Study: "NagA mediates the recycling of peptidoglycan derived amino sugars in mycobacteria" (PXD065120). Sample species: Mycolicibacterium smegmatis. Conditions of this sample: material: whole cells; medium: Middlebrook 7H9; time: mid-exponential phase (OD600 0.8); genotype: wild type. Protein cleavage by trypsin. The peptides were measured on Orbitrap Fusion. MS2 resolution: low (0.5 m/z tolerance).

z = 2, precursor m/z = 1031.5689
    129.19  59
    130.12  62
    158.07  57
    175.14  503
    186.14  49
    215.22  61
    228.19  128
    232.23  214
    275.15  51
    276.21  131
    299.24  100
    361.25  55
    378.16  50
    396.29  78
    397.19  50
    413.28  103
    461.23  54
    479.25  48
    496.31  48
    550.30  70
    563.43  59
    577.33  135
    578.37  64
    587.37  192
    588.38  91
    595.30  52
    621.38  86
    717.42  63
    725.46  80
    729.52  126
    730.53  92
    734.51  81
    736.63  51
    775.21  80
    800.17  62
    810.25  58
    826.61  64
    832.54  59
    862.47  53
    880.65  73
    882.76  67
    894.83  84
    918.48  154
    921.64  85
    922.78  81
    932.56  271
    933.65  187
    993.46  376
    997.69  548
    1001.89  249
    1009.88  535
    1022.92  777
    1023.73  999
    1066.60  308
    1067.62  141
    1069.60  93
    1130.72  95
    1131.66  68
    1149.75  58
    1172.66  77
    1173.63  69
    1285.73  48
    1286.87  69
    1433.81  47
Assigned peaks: {"y1-17": 158.07, "y1": 175.14, "b2": 228.19, "y2": 276.21, "b3": 299.24, "y3-17": 396.29, "y3": 413.28, "b6-18": 496.31, "y4": 550.30, "y5": 621.38, "y6-17": 717.42, "y12^2+": 725.46, "y6": 734.51, "y13^2+": 775.21, "y16^2+": 882.76, "y17^2+": 918.48, "y8": 932.56, "y8 isotope": 933.65, "precursor-18^2+": 1022.92, "b11": 1130.72, "b11 isotope": 1131.66, "y10-17": 1172.66, "y10-17 isotope": 1173.63, "y11-17": 1285.73}
Top candidate: LNAAGSVFLTRPTLAHHTR
Posterior probability: 99%
PTMs: none
Mass error: +0.0 ppm
Cleavages seen: 11 of 18